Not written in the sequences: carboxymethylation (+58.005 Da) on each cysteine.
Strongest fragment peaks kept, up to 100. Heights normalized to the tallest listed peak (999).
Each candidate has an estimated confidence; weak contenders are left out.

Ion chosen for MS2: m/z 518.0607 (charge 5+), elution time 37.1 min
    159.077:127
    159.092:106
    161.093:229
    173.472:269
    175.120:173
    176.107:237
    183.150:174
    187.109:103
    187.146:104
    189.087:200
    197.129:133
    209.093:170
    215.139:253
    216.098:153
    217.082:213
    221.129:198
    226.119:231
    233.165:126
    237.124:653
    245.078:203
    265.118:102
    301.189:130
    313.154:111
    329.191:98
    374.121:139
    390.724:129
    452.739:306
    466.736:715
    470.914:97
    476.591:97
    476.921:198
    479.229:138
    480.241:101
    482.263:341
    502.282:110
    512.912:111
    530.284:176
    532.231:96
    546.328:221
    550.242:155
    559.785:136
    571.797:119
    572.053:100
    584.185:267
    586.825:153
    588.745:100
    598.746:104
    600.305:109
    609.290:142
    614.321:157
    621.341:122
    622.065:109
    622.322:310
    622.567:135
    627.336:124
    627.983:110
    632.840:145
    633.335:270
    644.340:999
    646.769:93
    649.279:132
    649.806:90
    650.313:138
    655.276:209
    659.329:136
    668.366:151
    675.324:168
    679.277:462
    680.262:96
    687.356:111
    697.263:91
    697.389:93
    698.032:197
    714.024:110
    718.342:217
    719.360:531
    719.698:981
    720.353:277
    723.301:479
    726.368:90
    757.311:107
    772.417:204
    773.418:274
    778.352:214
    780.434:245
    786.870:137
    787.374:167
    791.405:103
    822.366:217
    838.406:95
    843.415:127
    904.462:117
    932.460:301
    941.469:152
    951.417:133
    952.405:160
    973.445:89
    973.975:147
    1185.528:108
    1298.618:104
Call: TSNKPLM(ox)IIHHLDECPHSQALK, probability 99%
Modified residues: oxidation on M7; Molecular formula: C111H180N32O35S2; Share of listed intensity explained: 22%; Backbone bonds with an ion: 11 of 21; Residues whose order the peaks leave open: T1-S2, N3-K4, P5-M7, D13-E14, P16-H17, S18-K22
Marked peaks:
a2: 161.093
b2: 189.087
y7^2+: 390.724
y12^3+: 479.229
y5: 546.328
y15^3+: 600.305
y11^2+: 649.806
y11^2+ isotope: 650.313
y12^2+: 718.342
y18^3+: 719.360
y18^3+ isotope: 719.698
y13-NH3^2+: 778.352
y7: 780.434
y13^2+: 786.870
y13^2+ isotope: 787.374
y14^2+: 843.415
y8: 941.469
y10: 1185.528
y11: 1298.618

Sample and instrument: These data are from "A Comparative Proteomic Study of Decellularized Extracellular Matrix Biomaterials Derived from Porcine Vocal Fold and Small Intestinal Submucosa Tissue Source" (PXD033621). The specimen is from Sus scrofa. Experimental condition: material: vocal fold; treatment: decellularized. Proteins were proteolysed with trypsin. The mass spectrometer was Orbitrap Fusion.